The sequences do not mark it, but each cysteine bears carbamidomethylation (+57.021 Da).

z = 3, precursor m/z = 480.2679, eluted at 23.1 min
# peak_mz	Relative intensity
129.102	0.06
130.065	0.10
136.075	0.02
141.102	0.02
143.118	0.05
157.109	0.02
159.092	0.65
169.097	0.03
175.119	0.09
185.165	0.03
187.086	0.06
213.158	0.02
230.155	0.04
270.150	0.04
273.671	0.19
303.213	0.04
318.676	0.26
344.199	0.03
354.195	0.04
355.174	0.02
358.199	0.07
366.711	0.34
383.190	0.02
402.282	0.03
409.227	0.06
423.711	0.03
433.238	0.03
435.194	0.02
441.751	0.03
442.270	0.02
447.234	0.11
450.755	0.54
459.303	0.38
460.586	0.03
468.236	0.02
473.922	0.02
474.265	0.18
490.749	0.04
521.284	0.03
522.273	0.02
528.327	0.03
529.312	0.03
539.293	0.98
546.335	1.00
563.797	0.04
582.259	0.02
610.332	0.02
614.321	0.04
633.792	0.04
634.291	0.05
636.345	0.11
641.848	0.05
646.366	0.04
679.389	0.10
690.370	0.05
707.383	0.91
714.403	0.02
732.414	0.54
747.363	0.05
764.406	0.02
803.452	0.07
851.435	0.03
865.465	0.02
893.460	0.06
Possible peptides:
* RPLGDPAWSGVKR	99%
Mods: none
Theoretical neutral mass: 1437.7841 Da
Backbone bonds with an ion: 9 of 12
Measured neutral mass: 1437.782 Da
Matched peaks:
| m/z | ion |
|---|---|
| 141.102 | int PA-CO |
| 157.109 | y1-H2O |
| 159.092 | immonium W |
| 169.097 | int PA |
| 175.119 | y1 |
| 230.155 | y4++ |
| 270.150 | b5++ |
| 273.671 | y5++ |
| 303.213 | y2 |
| 318.676 | b6++ |
| 354.195 | b7++ |
| 355.174 | int PAW |
| 358.199 | y6-NH3++ |
| 366.711 | y6++ |
| 383.190 | int PLGD |
| 402.282 | y3 |
| 441.751 | y8-H2O++ |
| 447.234 | b8++ |
| 450.755 | y8++ |
| 459.303 | y4 |
| 474.265 | precursor-H2O+++ |
| 490.749 | b9++ |
| 521.284 | b5-H2O |
| 528.327 | y5-H2O |
| 529.312 | y5-NH3 |
| 539.293 | b5 |
| 546.335 | y5 |
| 636.345 | b6 |
| 641.848 | y12++ |
| 679.389 | a7 |
| 707.383 | b7 |
| 714.403 | y6-H2O |
| 732.414 | y6 |
| 803.452 | y7 |
| 865.465 | a8 |
| 893.460 | b8 |

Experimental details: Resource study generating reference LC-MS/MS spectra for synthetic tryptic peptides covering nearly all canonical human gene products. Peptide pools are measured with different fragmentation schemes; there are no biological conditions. Recorded for this sample: run type: standard. Fragmentation | HCD. The peptides are synthetic standards.